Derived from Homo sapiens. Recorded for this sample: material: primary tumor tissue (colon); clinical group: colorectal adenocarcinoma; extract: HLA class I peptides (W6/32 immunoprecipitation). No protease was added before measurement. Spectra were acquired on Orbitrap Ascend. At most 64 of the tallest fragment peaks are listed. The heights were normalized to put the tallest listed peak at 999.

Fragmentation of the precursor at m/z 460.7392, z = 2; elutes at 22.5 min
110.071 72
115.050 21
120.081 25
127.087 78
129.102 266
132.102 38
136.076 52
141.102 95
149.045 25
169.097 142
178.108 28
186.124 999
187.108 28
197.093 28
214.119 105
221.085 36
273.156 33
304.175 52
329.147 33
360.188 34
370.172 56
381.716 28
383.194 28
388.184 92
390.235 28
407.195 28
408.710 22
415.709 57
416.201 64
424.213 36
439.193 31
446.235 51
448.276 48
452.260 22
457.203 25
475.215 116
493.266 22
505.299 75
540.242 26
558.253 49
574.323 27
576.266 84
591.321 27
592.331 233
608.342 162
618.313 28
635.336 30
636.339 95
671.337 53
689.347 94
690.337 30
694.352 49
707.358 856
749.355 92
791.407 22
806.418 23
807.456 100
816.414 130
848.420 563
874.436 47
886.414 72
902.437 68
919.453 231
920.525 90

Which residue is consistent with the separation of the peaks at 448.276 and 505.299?
The gap equals 57.023 and corresponds to glycine (G), which has a residue mass of 57.021.

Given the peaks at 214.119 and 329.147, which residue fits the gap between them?
Difference 115.028, in line with aspartate (D) (residue mass 115.027).

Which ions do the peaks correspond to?
- y1, 132.10
- y4, 448.28
- y5, 505.30
- y6, 592.33
- y7, 707.36
- b2, 214.12
- b3, 329.15
- y6-H2O, 574.32
- y7-H2O, 689.35
- y7-NH3, 690.34
- b2-NH3, 197.09
- a2, 186.12
- int(SGK), 273.16
- int(SGKS), 360.19
- int(DSGK), 388.18

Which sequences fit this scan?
{"NVDSGKSTL": 0.99}

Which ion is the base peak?
m/z 186.124 = a2; the first 2 residues (NV), charge 1+, minus CO.